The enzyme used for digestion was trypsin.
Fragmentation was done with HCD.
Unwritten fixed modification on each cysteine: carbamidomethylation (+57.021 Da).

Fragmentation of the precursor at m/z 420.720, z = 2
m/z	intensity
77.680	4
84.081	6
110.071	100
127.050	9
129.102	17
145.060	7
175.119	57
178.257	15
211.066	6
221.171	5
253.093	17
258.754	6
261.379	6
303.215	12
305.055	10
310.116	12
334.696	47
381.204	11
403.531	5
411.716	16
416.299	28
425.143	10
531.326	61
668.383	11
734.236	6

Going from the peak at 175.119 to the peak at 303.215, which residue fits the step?
Subtraction gives 128.096, which matches the residue mass of lysine (K) (128.095).

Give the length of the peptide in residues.
Length: 7 residues.

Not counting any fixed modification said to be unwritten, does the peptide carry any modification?
No, there is none to report.

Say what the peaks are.
mz,ion
110.071,Imm-H
531.326,y4
175.119,y1
334.696,y5++
416.299,y3
253.093,internal-DH
411.716,parent-H2O++
310.116,b3
303.215,y2
668.383,y5
425.143,b4
145.060,a2
84.081,Imm-K-NH3

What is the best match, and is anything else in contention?
* GDHDLKR 0.99

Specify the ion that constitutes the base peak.
The peak at m/z 110.071 is Imm-H: the immonium ion of histidine.

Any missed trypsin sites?
Missed cleavage count: 1; located after K6.